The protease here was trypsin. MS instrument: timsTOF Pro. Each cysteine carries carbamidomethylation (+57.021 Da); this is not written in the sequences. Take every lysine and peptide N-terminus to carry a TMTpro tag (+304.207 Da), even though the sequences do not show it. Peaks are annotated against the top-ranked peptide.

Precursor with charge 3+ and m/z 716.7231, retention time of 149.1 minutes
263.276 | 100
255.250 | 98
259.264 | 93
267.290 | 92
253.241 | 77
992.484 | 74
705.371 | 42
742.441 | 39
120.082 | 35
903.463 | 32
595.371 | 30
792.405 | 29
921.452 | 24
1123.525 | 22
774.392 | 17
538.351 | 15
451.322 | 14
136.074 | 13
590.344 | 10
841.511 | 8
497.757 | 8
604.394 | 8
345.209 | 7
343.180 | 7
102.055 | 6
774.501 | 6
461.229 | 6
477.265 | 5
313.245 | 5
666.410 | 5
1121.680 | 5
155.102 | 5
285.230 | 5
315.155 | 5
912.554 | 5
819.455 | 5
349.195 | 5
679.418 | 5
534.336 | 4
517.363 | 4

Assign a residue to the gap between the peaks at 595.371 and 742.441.
The spacing comes out at 147.070. That corresponds to phenylalanine (F), residue mass 147.068.

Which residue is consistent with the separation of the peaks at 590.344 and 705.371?
Measured gap 115.027 versus residue mass 115.027: a match to aspartate (D).

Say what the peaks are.
451.322 = y1, 538.351 = y2, 595.371 = y3, 742.441 = y4, 841.511 = y5, 912.554 = y6, 477.265 = b2, 590.344 = b3, 705.371 = b4, 792.405 = b5, 921.452 = b6, 992.484 = b7, 1123.525 = b8, 774.392 = b5-H2O, 102.055 = Imm-E, 120.082 = Imm-F

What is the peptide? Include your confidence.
{"GDLDSEAMIAVFGSK": "99%"}

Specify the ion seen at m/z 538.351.
Peak at m/z 538.351, assigned y2: the last 2 residues (SK), charge 1+.

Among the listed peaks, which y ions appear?
y1, y2, y3, y4, y5 and y6.

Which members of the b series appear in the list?
b2, b3, b4, b5, b6, b7 and b8.

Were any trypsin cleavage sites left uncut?
No missed cleavages.